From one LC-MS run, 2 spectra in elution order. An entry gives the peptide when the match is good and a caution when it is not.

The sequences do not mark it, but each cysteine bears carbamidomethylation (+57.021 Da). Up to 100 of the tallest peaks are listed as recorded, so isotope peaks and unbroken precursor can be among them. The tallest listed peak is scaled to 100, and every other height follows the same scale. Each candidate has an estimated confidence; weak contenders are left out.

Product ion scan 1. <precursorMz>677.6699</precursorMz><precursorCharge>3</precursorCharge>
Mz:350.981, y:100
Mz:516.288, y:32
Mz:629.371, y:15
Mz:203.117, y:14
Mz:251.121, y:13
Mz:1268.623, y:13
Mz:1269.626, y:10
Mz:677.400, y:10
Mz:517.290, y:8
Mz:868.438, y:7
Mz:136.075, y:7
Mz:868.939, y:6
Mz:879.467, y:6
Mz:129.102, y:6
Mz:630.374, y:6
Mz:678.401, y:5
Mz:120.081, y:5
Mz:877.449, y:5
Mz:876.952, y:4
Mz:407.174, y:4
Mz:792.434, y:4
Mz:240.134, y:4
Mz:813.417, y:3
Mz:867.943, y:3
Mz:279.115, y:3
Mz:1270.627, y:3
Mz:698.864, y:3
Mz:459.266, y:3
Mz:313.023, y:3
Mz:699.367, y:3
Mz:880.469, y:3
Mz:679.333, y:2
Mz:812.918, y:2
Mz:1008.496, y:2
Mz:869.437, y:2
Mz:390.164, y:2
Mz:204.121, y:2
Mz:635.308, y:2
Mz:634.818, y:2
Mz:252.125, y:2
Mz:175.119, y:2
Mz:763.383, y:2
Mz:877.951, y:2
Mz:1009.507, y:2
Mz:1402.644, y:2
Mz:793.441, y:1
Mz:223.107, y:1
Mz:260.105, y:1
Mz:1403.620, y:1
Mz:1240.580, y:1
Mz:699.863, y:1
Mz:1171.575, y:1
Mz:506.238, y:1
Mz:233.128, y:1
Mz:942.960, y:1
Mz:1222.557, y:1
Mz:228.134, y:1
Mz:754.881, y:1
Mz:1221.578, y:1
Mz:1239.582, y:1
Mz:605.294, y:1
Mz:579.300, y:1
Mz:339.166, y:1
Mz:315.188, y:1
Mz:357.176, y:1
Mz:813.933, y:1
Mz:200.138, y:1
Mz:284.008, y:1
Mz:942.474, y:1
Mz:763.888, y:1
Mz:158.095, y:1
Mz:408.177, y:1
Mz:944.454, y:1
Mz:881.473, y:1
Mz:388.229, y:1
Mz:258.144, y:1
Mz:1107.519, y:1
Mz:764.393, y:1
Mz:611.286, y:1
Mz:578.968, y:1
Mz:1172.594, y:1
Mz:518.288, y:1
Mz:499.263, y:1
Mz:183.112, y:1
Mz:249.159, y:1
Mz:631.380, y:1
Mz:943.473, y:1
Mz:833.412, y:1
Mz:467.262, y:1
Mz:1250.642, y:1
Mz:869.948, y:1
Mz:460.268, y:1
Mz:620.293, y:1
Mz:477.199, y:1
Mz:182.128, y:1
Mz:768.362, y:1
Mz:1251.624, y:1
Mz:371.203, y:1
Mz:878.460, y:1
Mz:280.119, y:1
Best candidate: FMQVEKPYESYIGANVR
Probability correct: 0.99
Mods: none; Calculated mass: 2029.9931 Da; Bonds covered: 14 of 16; From protein: Vacuolar protein sorting-associated protein 26A (VPS26A, O75436); Taxon: Homo sapiens
Peaks accounted for: 175.12 [y1]; 388.23 [y3]; 459.27 [y4]; 516.29 [y5]; 629.37 [y6]; 315.19 [y6^2+]; 792.43 [y7]; 879.47 [y8]; 1171.58 [y10]; 1268.62 [y11]; 634.82 [y11^2+]; 698.86 [y12^2+]; 812.92 [y14^2+]; 876.95 [y15^2+]; 942.47 [y16^2+]; 279.12 [b2]; 407.17 [b3]; 506.24 [b4]; 763.38 [b6]; 620.29 [b10^2+]; 1402.64 [b11]; 158.10 [y1-NH3]; 371.20 [y3-NH3]; 499.26 [y5-NH3]; 867.94 [y15-H2O^2+]; 868.44 [y15-NH3^2+]; 611.29 [b10-H2O^2+]; 251.12 [a2]; 200.14 [int. QV-CO]; 228.13 [int. QV]; 240.13 [int. EK-H2O]; 258.14 [int. EK]; 260.11 [int. MQ]; 339.17 [int. QVE-H2O]; 357.18 [int. QVE]; 390.16 [int. PYE]; 477.20 [int. PYES]; 120.08 [immonium F]; 136.08 [immonium Y]; 252.13 [a2 13C]; 280.12 [b2 13C]; 408.18 [b3 13C]; 460.27 [y4 13C]; 517.29 [y5 13C]; 630.37 [y6 13C]; 631.38 [y6 13C2]; 699.37 [y12^2+ 13C]; 699.86 [y12^2+ 13C2]; 793.44 [y7 13C]; 813.42 [y14^2+ 13C]; 868.94 [y15-NH3^2+ 13C]; 869.44 [y15-NH3^2+ 13C2]; 877.45 [y15^2+ 13C]; 877.95 [y15^2+ 13C2]; 878.46 [y15^2+ 13C3]; 880.47 [y8 13C]; 881.47 [y8 13C2]; 1269.63 [y11 13C]; 1270.63 [y11 13C2]

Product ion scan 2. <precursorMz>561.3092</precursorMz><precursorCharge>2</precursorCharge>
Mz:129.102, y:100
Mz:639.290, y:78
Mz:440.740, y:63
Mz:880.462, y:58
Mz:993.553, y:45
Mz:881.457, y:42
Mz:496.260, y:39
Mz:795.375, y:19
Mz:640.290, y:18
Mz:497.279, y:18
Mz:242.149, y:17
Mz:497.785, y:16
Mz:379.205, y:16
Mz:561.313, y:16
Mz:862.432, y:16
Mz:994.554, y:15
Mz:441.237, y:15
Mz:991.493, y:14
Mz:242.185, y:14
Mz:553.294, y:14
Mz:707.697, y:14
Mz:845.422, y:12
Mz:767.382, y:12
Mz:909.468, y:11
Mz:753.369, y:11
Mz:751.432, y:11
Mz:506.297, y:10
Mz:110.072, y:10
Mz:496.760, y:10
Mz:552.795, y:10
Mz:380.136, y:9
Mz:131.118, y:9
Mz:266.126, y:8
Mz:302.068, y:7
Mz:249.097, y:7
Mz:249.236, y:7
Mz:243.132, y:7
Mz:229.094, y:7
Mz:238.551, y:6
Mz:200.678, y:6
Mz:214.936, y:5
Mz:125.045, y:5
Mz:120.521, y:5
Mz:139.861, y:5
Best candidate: no reliable match

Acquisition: organism=Homo sapiens. Fragmentation: HCD.